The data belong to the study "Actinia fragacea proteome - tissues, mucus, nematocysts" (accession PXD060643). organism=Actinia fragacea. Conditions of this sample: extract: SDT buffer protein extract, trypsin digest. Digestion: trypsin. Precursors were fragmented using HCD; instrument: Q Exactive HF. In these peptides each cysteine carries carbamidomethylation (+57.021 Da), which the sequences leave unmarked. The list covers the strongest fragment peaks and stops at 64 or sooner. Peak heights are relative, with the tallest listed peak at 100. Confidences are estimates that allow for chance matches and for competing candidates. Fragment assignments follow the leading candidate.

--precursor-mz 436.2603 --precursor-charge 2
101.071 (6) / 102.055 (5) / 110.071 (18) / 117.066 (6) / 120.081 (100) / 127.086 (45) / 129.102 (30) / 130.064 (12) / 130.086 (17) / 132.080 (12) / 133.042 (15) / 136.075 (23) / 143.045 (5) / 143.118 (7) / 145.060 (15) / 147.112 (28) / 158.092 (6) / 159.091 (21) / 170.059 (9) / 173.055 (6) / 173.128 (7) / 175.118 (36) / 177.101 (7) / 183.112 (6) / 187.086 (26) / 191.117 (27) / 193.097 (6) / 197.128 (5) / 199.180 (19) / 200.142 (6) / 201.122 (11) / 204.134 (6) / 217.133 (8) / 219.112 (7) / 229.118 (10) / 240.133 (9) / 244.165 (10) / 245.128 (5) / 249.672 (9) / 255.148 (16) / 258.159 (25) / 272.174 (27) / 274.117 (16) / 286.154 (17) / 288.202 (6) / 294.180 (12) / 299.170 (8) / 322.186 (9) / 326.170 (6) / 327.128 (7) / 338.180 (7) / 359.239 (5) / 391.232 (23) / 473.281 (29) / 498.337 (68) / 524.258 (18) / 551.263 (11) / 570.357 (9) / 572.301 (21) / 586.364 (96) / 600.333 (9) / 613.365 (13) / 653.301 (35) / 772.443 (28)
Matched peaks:
- 175.118: y1
- 288.202: y2
- 359.239: y3
- 473.281: y4
- 586.364: y5
- 772.443: y6
- 286.154: b2
- 158.092: y1-NH3
- 258.159: a2
- 299.170: internal LNA
- 159.091: imm(W)
Rank 1: VWLNAIR
Reliability: 99%
Modifications: none
Formula: C41H66N12O9
Calculated mass: 870.5076 Da
Precursor error: -1.7 ppm
Intensity explained: 25%
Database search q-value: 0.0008
From protein: Uncharacterized protein LOC116289900 (LOC116289900, A0A6P8HAR1)
Position in protein: 231-237